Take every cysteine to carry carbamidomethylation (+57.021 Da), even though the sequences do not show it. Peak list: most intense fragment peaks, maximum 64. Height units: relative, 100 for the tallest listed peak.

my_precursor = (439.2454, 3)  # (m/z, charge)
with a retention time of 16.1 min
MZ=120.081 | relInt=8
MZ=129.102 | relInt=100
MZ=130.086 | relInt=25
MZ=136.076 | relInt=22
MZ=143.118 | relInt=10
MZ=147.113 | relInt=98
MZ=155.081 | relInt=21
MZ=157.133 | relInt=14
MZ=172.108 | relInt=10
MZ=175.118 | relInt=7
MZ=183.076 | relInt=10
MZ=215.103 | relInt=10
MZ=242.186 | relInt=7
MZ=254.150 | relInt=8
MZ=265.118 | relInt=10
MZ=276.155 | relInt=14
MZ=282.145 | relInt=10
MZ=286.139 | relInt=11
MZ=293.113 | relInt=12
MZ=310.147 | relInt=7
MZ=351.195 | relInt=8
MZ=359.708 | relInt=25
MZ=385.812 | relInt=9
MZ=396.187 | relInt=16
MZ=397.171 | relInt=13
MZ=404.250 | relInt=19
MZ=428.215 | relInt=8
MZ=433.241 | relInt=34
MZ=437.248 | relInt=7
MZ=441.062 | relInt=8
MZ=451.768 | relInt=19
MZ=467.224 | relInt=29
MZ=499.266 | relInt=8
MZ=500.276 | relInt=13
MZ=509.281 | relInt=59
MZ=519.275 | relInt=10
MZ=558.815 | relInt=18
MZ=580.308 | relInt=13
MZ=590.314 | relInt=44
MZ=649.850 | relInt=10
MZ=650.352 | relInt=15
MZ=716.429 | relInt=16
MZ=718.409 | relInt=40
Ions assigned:
m/z 147.113: y1
m/z 404.250: y4
m/z 519.275: y5
m/z 590.314: y6
m/z 718.409: y7
m/z 359.708: y7++
m/z 451.768: y9++
m/z 509.281: y10++
m/z 558.815: y11++
m/z 129.102: y1-H2O
m/z 130.086: y1-NH3
m/z 351.195: y7-NH3++
m/z 500.276: y10-H2O++
m/z 183.076: b2-NH3
m/z 282.145: b3-NH3
m/z 396.187: b4-H2O
m/z 397.171: b4-NH3
m/z 467.224: b5-H2O
m/z 580.308: b6-H2O
m/z 172.108: a2
m/z 433.241: precursor-H2O+++
m/z 215.103: int. VD
m/z 242.186: int. IK
m/z 286.139: int. AVD
Proposed sequence: QAVDAIKADASVK [99%]
Chemical formula: C56H98N16O20; Calculated mass: 1314.7143 Da; Explained intensity: 75%; Observed mass: 1314.714 Da

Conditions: Sample details: material: biological traces on historical clothing; extract: SDS-PAGE single band, trypsin digest. Protein cleavage by trypsin. MS used: Orbitrap Astral.